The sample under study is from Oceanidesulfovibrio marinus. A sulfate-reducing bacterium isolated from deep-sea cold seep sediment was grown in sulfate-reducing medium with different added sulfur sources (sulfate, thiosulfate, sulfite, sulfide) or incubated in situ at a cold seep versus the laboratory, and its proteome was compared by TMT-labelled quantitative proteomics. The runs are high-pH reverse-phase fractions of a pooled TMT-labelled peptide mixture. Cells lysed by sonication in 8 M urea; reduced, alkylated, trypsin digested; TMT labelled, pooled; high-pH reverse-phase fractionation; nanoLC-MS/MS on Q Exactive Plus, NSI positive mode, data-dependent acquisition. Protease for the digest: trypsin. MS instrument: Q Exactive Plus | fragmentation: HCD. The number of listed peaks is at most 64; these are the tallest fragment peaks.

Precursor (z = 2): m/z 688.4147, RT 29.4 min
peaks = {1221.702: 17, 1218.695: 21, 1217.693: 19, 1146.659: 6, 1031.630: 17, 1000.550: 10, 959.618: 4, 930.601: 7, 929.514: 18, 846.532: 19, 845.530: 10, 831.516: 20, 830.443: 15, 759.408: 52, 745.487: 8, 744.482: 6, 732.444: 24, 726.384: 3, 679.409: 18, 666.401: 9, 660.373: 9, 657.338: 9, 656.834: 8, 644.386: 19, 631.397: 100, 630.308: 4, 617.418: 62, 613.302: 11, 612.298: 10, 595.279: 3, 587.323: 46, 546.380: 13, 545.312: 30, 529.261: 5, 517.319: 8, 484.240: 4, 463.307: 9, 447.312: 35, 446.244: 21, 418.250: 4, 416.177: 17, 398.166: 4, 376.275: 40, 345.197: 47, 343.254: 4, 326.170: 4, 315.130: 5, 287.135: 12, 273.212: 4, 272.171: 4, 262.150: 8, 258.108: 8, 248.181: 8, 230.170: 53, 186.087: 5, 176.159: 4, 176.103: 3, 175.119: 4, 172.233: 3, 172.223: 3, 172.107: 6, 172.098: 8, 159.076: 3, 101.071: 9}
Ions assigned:
y1 +K(tmt)	376.275
y2 +A	447.312
y3 +V	546.380
y4 +A	617.418
y5 +D	732.444
y6 +V	831.516
y8 +TV	1031.630
b1 +(tmt)-D	345.197
b2 +T	446.244
b3 +V	545.312
b4 +V	644.386
b5 +D	759.408
b6 +A	830.443
b7 +V	929.514
b8 +A	1000.550
a2	418.250
a3	517.319
p-H2O++	679.409
whole tag	230.170
Peptide matches: {"(tmt)-DTVVDAVAK(tmt)": "confident"}
Modifications: a TMT 6/10/11-plex tag on the N-terminus and a TMT 6/10/11-plex tag on K9 | Molecular formula: C55[13C]8H108N12[15N]2O19 | Error: +1.8 ppm | Intensity explained: 52% | Bond coverage: 8 of 8 | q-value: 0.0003 | Taxon: Oceanidesulfovibrio marinus | Observed mass: 1374.815 Da | Residues the ladder does not order: none